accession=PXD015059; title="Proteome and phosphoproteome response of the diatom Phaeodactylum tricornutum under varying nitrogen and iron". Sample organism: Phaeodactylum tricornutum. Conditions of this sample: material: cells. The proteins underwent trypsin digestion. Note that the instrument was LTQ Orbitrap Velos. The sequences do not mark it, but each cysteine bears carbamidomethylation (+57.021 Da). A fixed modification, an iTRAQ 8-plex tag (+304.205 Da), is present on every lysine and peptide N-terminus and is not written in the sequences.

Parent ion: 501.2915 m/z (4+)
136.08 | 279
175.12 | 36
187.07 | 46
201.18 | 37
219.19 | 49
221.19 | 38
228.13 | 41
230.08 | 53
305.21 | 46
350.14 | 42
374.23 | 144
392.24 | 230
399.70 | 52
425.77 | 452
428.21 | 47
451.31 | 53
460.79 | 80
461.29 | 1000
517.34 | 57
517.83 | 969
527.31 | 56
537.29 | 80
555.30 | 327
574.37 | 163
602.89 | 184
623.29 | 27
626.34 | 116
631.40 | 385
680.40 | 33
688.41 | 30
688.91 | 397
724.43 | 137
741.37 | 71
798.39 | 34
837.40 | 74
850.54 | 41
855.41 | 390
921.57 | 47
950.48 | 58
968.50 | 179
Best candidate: SYADGGLLAGVSKR
ID confidence: secure, 99%
Theoretical neutral mass: 2001.1468 Da; Intensity explained: 90%; Backbone bonds with an ion: 10 of 13; Protein: Uncharacterized protein (PHATRDRAFT_50051, B7GCR7)
Assignments: 136.08: immonium Y, 175.12: y1, 187.07: int(AD), 228.13: int(GGL), 230.08: int(DGG), 350.14: int(YAD), 392.24: b1, 425.77: y5++, 461.29: y6++, 517.83: y7++, 527.31: a2, 537.29: b2-H2O, 555.30: b2, 574.37: y8++, 602.89: y9++, 626.34: b3, 631.40: y10++, 680.40: y11-NH3++, 688.91: y11++, 724.43: y12++, 741.37: b4, 798.39: b5, 837.40: b6-H2O, 850.54: y5, 855.41: b6, 921.57: y6, 950.48: b7-H2O, 968.50: b7